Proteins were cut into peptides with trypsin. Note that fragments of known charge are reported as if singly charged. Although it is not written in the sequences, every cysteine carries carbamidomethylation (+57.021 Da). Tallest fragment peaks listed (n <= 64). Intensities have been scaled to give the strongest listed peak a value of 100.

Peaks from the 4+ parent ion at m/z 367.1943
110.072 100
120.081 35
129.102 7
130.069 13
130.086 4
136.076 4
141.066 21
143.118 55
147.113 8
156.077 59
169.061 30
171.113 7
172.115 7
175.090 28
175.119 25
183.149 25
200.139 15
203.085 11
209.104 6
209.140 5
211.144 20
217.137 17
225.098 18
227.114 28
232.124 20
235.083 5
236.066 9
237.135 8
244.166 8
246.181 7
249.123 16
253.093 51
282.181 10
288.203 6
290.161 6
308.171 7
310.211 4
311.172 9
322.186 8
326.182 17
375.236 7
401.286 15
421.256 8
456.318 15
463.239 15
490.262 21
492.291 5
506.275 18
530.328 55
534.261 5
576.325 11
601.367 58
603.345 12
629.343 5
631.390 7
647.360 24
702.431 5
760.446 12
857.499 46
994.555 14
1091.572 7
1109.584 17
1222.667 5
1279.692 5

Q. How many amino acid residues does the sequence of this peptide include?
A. Residues: 14.

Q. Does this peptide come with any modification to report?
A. Modifications to report: none.

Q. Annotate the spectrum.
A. 156.077 is y1, 227.114 is y2, 326.182 is y3, 463.239 is y4, 232.124 is y4 2+, 576.325 is y5, 647.360 is y6, 760.446 is y7, 857.499 is y8, 994.555 is y9, 1109.584 is y10, 1222.667 is y11, 1279.692 is y12, 209.104 is y2-H2O, 308.171 is y3-H2O, 1091.572 is y10-H2O, 169.061 is b2-H2O, 282.181 is internal PLA, 322.186 is internal ALH, 421.256 is internal ALHV, 631.390 is internal PLALHV, 110.072 is immonium H

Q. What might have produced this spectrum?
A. EGGIDHPLALHVAH
Chance of being right: 99%
Close rivals: none found

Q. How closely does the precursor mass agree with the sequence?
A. The deviation from the calculated m/z of 367.1941 is +0.5 ppm.

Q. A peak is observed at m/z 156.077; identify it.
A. Peak at m/z 156.077, assigned y1: the last residue (H), charge 1+.